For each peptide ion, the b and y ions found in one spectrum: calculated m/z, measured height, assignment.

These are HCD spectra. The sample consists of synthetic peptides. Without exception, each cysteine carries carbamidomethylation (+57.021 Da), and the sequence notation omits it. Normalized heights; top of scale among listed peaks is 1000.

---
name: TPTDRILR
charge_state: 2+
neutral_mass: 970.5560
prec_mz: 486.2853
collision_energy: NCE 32
mz_array: [175.119,199.108,279.198,288.203,336.711,401.287,415.182,435.761,557.388,571.283,684.367,797.452]
intensity_array: [1000,129,397,181,43,58,93,305,53,57,71,418]
annotation: ["y1","b2","y4^2","y2","y5^2","y3","b4","y7^2","y4","b5","b6","b7"]

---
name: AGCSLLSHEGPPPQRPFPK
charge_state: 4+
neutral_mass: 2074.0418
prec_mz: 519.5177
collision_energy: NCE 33
mz_array: [129.066,147.113,244.166,289.096,435.253,462.914,483.780,488.287,491.925,529.619,532.306,560.817,567.314,596.325,625.338,649.668,668.676,693.867,737.383,793.926,850.468,869.499,893.984,966.552,1063.605,1120.626,1249.669]
intensity_array: [725,254,549,367,47,421,343,152,507,476,427,668,320,783,550,180,119,566,1000,764,324,991,576,672,291,451,174]
annotation: ["b2","y1","y2","b3","y7^2","y12^3","y8^2","y4","y13^3","y14^3","y9^2","y10^2","y15^3","y16^3","y11^2","y17^3","y18^3","y12^2","y13^2","y14^2","y15^2","y7","y16^2","y8","y9","y10","y11"]

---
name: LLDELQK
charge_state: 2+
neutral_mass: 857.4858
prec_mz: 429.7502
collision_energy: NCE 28
mz_array: [147.113,227.175,275.171,373.208,388.255,471.245,517.298,632.325,745.409]
intensity_array: [85,160,53,33,54,26,82,1000,413]
annotation: ["y1","b2","y2","y6^2","y3","b4","y4","y5","y6"]

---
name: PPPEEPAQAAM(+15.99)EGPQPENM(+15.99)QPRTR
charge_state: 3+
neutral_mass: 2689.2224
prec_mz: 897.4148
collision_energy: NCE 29
mz_array: [175.119,195.113,265.164,329.193,421.208,459.732,550.251,572.780,713.846,718.341,778.368,846.399,887.404,922.923,988.473,1070.997,1135.509,1135.518,1200.039,1248.566,1264.551,1297.092]
intensity_array: [103,427,42,51,85,109,329,134,466,48,47,41,62,92,58,700,249,249,77,1000,59,219]
annotation: ["y1","b2","y4^2","y5^2","b4","y7^2","b5","y9^2","y12^2","b7","y13^2","b8","y15^2","y16^2","b10","y19^2","b11","y20^2","y21^2","y22^2","b12","y23^2"]

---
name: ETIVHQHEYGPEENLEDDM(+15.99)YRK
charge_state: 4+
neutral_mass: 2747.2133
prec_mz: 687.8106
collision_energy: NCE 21
mz_array: [147.113,231.098,307.160,344.182,364.673,422.187,423.217,443.250,486.708,487.738,518.896,537.903,543.250,569.270,580.309,592.258,597.781,600.272,613.313,635.272,664.793,680.958,710.828,723.644,728.340,769.331,775.350,777.841,802.354,806.351,832.371,840.048,843.367,845.426,873.731,887.883,952.404,953.434,972.409]
intensity_array: [49,329,199,180,258,155,204,112,127,694,190,150,78,431,155,76,295,151,106,135,82,108,128,329,76,1000,132,299,723,584,326,706,178,115,122,785,121,80,153]
annotation: ["y1","b2","y4^2","b3","y5^2","y6^2","b7^2","b4","y7^2","b8^2","y12^3","y13^3","y8^2","b9^2","b5","y14^3","b10^2","y9^2","y4","y15^3","y10^2","y16^3","b12^2","y17^3","y5","y18^3","b13^2","y12^2","y19^3","y13^2","b14^2","y20^3","y6","b7","y21^3","y14^2","y15^2","b16^2","y7"]

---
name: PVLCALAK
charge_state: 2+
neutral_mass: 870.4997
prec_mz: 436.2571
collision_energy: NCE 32
mz_array: [147.113,197.128,218.150,310.213,331.234,338.197,402.271,470.243,541.280,562.302,654.364,675.386,774.454]
intensity_array: [207,432,199,74,152,8,146,71,145,268,42,1000,458]
annotation: ["y1","b2","y2","b3","y3","y6^2","y4","b4","b5","y5","b6","y6","y7"]

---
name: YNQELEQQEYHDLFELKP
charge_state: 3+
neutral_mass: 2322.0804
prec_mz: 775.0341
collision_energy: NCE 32
mz_array: [116.071,244.166,278.114,357.250,406.172,486.292,535.215,581.301,633.361,645.822,648.299,746.445,773.880,777.341,789.329,838.402,845.871,861.472,894.944,905.400,959.465,998.531,1023.494,1033.458,1161.594,1290.636,1418.695,1546.754,1675.796,1690.734]
intensity_array: [736,630,1000,107,383,61,236,32,76,24,88,60,51,63,50,104,66,68,107,39,44,86,35,36,83,77,43,153,110,46]
annotation: ["y1","y2","b2","y3","b3","y4","b4","y9^2","y5","y10^2","b5","y6","y12^2","b6","b12^2","y13^2","b13^2","y7","y14^2","b7","y15^2","y8","y16^2","b8","y9","y10","y11","y12","y13","b13"]

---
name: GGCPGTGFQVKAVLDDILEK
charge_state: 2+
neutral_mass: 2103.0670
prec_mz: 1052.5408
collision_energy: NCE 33
mz_array: [115.050,147.113,275.081,276.155,372.134,389.239,429.155,502.324,530.203,587.224,617.350,630.314,686.856,732.377,734.293,744.369,759.432,787.943,801.883,838.467,845.461,858.425,862.351,866.978,915.504,944.530,961.420,995.519,1015.567,1024.030,1089.515,1143.662,1160.552,1242.730,1259.620,1370.789,1372.704,1487.731,1517.857,1574.879,1602.758,1675.927,1715.842,1828.926,1830.001]
intensity_array: [33,187,288,315,12,422,33,246,111,42,232,24,8,161,61,23,12,60,112,78,220,36,73,33,1000,138,130,106,284,12,28,288,104,171,133,93,48,47,41,90,61,10,26,8,45]
annotation: ["b2","y1","b3","y2","b4","y3","b5","y4","b6","b7","y5","b13^2","b14^2","y6","b8","b15^2","y13^2","y14^2","b16^2","y15^2","y7","b17^2","b9","y16^2","y17^2","y8","b10","y18^2","y9","y19^2","b11","y10","b12","y11","b13","y12","b14","b15","y13","y14","b16","y15","b17","b18","y17"]

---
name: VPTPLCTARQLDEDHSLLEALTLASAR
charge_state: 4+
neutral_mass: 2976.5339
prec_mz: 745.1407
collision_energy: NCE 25
mz_array: [175.119,197.128,246.156,259.158,298.176,309.682,333.188,366.224,401.743,404.225,466.264,498.768,508.313,517.309,522.806,578.614,607.625,618.357,645.319,668.344,676.853,683.014,691.394,726.028,731.441,741.375,748.907,749.707,787.402,798.888,802.478,813.428,821.085,858.779,867.417,882.458,894.129,910.933,911.469,927.484,927.812,931.521,960.162,967.475,1024.017,1044.605,1088.539,1124.057,1157.689,1180.599,1231.123,1244.721]
intensity_array: [39,253,87,35,271,95,348,31,8,786,15,16,9,581,11,63,274,1000,313,11,46,338,46,583,455,921,36,863,195,36,338,38,126,23,40,35,432,34,43,17,282,323,142,30,31,171,40,96,35,29,21,25]
annotation: ["y1","b2","y2","y5^2","b3","y6^2","y3","y7^2","y8^2","y4","y9^2","b9^2","b5","y5","y10^2","b15^3","b16^3","y6","b17^3","b6","b12^2","b18^3","y13^2","b19^3","y7","b13^2","y14^2","b20^3","b21^3","b14^2","y8","y15^2","b22^3","b23^3","b15^2","b24^3","y24^3","b16^2","b25^3","y17^2","y25^3","y9","y26^3","b17^2","b18^2","y10","b19^2","b20^2","y11","b21^2","b22^2","y12"]

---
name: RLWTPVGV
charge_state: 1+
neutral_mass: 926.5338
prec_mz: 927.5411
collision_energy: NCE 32
mz_array: [270.192,371.229,456.272,557.319,810.462]
intensity_array: [361,1000,220,434,299]
annotation: ["b2","y4","b3","b4","b7"]

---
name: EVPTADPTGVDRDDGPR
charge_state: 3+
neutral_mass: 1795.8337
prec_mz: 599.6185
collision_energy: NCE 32
mz_array: [175.119,229.118,272.172,326.171,329.193,358.178,444.220,493.736,544.260,559.247,592.786,650.300,685.818,715.348,734.831,736.342,784.869]
intensity_array: [44,58,11,14,339,36,96,13,12,7,1000,102,292,21,9,407,390]
annotation: ["y1","b2","y2","b3","y3","y6^2","y4","y9^2","y10^2","y5","y11^2","y12^2","y13^2","y6","b14^2","y14^2","y15^2"]

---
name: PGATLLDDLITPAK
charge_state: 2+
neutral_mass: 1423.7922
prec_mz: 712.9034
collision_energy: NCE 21
mz_array: [147.113,155.081,226.119,315.203,327.166,416.250,440.250,529.334,553.334,668.361,757.445,872.472,985.556,1009.556,1098.641,1110.604,1199.688]
intensity_array: [298,136,356,1000,249,791,388,252,502,505,302,799,827,489,353,500,338]
annotation: ["y1","b2","b3","y3","b4","y4","b5","y5","b6","b7","y7","y8","y9","b10","y10","b11","y11"]

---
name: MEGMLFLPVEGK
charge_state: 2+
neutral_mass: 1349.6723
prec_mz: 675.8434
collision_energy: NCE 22
mz_array: [147.113,204.134,261.090,318.112,333.177,432.245,449.152,451.771,529.298,545.802,562.236,610.323,642.382,709.305,789.451,822.389,902.535,919.442,1018.510,1033.575,1090.597,1147.553,1219.639]
intensity_array: [6,118,528,318,64,9,328,6,652,27,305,48,473,198,1000,206,727,7,27,83,663,48,82]
annotation: ["y1","y2","b2","b3","y3","y4","b4","y8^2","y5","y10^2","b5","y11^2","y6","b6","y7","b7","y8","b8","b9","y9","y10","b10","y11"]

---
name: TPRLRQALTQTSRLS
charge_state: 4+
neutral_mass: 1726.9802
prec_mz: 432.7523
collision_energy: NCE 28
mz_array: [106.050,199.108,219.134,275.168,282.161,346.545,375.235,376.730,389.232,412.248,462.267,468.791,503.958,519.314,563.315,583.344,691.373]
intensity_array: [235,20,27,108,40,109,117,52,61,871,715,1000,98,668,896,359,55]
annotation: ["y1","b2","y2","b7^3","y5^2","b9^3","y3","b6^2","b10^3","b7^2","y4","b8^2","b13^3","b9^2","y5","b10^2","y6"]